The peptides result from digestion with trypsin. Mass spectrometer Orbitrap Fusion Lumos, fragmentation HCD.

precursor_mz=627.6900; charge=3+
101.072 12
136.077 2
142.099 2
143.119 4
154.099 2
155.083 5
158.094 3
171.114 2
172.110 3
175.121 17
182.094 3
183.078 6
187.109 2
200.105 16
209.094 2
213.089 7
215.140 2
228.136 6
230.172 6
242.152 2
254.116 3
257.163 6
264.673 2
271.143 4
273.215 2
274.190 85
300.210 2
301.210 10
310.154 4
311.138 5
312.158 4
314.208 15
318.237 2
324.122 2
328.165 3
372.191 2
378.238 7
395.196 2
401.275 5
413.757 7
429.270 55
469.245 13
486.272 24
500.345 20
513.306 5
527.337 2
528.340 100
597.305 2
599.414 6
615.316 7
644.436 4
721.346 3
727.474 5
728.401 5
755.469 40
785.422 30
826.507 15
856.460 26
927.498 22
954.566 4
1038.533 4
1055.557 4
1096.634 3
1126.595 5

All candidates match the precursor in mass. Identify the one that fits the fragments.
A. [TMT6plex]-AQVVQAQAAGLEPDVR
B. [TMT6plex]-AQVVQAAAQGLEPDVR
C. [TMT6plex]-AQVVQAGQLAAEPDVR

A = [TMT6plex]-AQVVQAQAAGLEPDVR. Matching b and y ions: 17 for A, 14 for B and 11 for C.

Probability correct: 99%
Annotation: 101.072 (Q immonium), 143.119 (int(GL-CO)), 158.094 (y1-NH3+), 171.114 (int(GL)), 172.110 (int(QA-CO)), 175.121 (y1+), 200.105 (int(QA)), 213.089 (int(PD)), 228.136 (int(QV)), 230.172 (intact tag), 242.152 (int(AGL)), 257.163 (y2-NH3+), 271.143 (int(AQA)), 273.215 (a1+), 274.190 (y2+), 301.210 (b1+), 312.158 (int(PDV)), 328.165 (int(QAQ)), 372.191 (y3-NH3+), 401.275 (a2+), 429.270 (b2+), 469.245 (y4-NH3+), 486.272 (y4+), 500.345 (a3+), 528.340 (b3+), 597.305 (y5-H2O+), 615.316 (y5+), 727.474 (a5+), 728.401 (y6+), 755.469 (b5+), 785.422 (y7+), 826.507 (b6+), 856.460 (y8+), 927.498 (y9+), 954.566 (b7+), 1038.533 (y10-NH3+), 1055.557 (y10+), 1096.634 (b9+), 1126.595 (y11+)